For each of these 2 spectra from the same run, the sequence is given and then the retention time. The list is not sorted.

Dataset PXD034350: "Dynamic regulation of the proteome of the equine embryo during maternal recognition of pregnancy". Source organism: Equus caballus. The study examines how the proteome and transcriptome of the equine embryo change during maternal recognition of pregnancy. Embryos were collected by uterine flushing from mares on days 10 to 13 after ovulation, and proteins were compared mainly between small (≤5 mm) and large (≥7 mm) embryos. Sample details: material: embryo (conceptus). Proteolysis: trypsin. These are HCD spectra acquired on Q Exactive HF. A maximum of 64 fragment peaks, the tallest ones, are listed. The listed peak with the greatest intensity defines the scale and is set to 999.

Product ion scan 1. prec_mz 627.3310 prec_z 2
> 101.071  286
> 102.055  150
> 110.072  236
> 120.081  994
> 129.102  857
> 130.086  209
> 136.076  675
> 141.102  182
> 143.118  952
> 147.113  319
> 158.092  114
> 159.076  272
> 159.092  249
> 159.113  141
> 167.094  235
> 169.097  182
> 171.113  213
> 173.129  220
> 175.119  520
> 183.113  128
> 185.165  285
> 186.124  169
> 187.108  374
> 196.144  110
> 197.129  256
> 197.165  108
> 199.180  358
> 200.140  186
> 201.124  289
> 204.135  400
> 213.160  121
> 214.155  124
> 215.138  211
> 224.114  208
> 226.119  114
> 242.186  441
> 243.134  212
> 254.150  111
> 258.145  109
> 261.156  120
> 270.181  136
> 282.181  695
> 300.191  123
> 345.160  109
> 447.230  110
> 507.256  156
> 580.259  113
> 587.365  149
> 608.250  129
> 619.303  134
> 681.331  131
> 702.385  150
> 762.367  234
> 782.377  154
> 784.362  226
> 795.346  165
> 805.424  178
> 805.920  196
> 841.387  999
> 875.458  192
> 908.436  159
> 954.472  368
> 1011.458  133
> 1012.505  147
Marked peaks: y1-H2O (129.10), y1-NH3 (130.09), immonium Y (136.08), y1 (147.11), a2 (159.11), b2-H2O (169.10), b2 (187.11), b3-H2O (282.18), b3 (300.19), y4 (507.26), y7 (784.36), y8 (841.39), y9 (954.47)
ID: VSLLGGGYC(+57.02)ISK, 90%
Retention time: 35.0 min

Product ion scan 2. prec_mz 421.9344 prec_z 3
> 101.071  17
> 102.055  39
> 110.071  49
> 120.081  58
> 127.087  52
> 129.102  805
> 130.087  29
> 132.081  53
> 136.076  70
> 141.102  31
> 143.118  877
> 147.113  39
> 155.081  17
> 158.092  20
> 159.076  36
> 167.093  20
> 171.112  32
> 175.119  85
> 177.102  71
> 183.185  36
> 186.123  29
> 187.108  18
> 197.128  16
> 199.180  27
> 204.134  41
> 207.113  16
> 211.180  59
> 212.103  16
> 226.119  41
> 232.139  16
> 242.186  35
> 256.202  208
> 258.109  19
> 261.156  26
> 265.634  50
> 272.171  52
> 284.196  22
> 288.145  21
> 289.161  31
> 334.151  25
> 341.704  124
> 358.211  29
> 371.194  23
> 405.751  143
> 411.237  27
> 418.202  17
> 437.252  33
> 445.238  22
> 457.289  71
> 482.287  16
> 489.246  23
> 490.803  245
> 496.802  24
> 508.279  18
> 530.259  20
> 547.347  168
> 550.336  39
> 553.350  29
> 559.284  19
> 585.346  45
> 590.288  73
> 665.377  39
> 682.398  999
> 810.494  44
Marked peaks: immonium Q (101.07), a1 (143.12), y1-NH3 (158.09), b1 (171.11), y1 (175.12), internal GK (186.12), internal PQ (226.12), internal LK (242.19), a2 (256.20), y2 (272.17), b2 (284.20), y6(2+) (341.70), y7(2+) (405.75), internal KPQG (411.24), y4 (457.29), y9-NH3(2+) (482.29), y9(2+) (490.80), y10(2+) (547.35), y5 (585.35), y6-NH3 (665.38), y6 (682.40), y7 (810.49)
ID: (+57.02)-IIGLKPQGKPR, 90%
Retention time: 25.0 min